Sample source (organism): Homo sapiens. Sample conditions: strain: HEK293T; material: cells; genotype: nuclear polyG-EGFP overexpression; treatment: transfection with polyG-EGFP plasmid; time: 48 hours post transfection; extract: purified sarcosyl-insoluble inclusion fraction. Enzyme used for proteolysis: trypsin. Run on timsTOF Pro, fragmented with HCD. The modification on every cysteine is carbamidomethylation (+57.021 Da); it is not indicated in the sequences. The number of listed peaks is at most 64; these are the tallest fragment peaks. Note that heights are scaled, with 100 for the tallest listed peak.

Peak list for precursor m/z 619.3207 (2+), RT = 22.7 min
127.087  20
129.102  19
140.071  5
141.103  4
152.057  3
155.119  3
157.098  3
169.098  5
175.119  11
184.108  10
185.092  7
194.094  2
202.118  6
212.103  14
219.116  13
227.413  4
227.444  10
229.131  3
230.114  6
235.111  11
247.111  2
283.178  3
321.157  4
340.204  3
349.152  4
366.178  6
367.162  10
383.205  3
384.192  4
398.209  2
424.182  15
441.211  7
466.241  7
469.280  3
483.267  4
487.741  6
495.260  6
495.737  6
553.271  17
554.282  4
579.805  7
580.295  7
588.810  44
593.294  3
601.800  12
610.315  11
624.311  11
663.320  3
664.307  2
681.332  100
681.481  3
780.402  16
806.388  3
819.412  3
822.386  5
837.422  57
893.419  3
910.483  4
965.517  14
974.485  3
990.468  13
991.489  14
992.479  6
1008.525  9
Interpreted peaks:
m/z 175.119: y1 +R
m/z 466.241: y4 +GSF
m/z 553.271: y5 +S
m/z 624.311: y6 +A
m/z 681.332: y7 +G
m/z 780.402: y8 +V
m/z 837.422: y9 +G
m/z 1008.525: y10 +K(carb)
m/z 230.114: b2 +QT
m/z 663.320: y7-H2O
m/z 664.307: y7-NH3
m/z 819.412: y9-H2O
m/z 991.489: y10-NH3
m/z 212.103: b2-H2O
m/z 383.205: b3-H2O
m/z 384.192: b3-NH3
m/z 441.211: b4-NH3
m/z 202.118: a2
m/z 610.315: p-H2O++
m/z 129.102: internal-GV-CO
m/z 157.098: internal-GV
m/z 229.131: internal-K(carb)G
Candidate: QTK(carb)GVGASGSFR
ID confidence: highly likely
Mods: carbamylation on K3
Calculated mass: 1236.6211 Da
Share of listed intensity explained: 52%
Bond coverage: 8 of 11
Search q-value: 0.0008
Protein: Histone H1.0 (H1-0, P07305)
Order not fixed by the main ion series: Q1-T2, G9-F11